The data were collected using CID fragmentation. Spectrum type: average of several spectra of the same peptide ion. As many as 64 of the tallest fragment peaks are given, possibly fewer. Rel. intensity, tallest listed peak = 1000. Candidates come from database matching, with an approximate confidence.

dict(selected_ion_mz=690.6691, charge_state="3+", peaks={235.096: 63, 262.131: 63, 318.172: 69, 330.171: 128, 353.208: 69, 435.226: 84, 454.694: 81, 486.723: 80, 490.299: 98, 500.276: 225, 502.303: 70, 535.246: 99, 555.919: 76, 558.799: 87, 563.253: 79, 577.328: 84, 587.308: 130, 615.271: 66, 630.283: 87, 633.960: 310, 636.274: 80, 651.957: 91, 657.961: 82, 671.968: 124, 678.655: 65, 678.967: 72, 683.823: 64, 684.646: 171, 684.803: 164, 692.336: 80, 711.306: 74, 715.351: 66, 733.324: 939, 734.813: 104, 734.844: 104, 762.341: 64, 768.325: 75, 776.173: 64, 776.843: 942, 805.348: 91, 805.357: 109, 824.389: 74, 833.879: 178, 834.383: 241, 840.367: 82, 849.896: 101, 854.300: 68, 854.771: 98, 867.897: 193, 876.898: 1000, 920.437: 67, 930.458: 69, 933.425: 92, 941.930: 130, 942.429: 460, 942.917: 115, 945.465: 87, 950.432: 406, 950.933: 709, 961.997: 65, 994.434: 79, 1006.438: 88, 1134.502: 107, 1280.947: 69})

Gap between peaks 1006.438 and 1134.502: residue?
With a residue mass of 128.059, glutamine (Q) matches the gap of 128.064.

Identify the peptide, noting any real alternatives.
GLFSLSPPHQGIDGEWSDK
Probability correct: 98%

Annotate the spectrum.
262.13,y2
318.17,b3
500.28,b5-H2O
535.25,y4
587.31,b6-H2O
633.96,y17+++
636.27,y11++
684.65,parent-H2O+++
684.80,y12++
733.32,y13++
768.33,y14-NH3++
776.84,y14++
824.39,y15-H2O++
867.90,y16-H2O++
876.90,y16++
941.93,y17-NH3++
950.43,y17++
950.93,y17++ iso1
1006.44,y9
1134.50,y10